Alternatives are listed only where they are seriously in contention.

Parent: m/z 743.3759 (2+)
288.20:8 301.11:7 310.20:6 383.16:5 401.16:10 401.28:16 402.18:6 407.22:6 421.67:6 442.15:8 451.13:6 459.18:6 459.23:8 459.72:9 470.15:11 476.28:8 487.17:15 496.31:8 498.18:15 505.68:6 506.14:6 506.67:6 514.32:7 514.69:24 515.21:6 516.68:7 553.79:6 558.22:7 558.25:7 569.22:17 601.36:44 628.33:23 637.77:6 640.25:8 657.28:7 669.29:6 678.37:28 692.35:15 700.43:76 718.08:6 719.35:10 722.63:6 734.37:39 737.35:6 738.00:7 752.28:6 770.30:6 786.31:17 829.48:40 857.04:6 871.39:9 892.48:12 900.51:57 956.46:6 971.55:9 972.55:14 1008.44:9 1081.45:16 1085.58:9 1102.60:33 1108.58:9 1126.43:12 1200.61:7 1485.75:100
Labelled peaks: y2 +IR 288.20; y3 +L 401.28; y5 +AE 601.36; y6 +V 700.43; y7 +E 829.48; y8 +A 900.51; y9 +A 971.55; y10 +N 1085.58; y11 +D 1200.61; b4 401.16; b5 +N 515.21; b7 +AA 657.28; b8 +E 786.31; b4-H2O 383.16; b5-NH3 498.18; b6-NH3 569.22; b7-NH3 640.25; precursor-H2O^2 734.37; precursor 1485.75; ADN internal 301.11
Interpretation: VDADNAAEVAELIR
Chance of being right: 99%
Chemical formula: C62H104N18O24
Precursor mass error: -6.6 ppm
Intensity explained: 54%
Bonds covered: 9 of 13

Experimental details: Protease used: trypsin.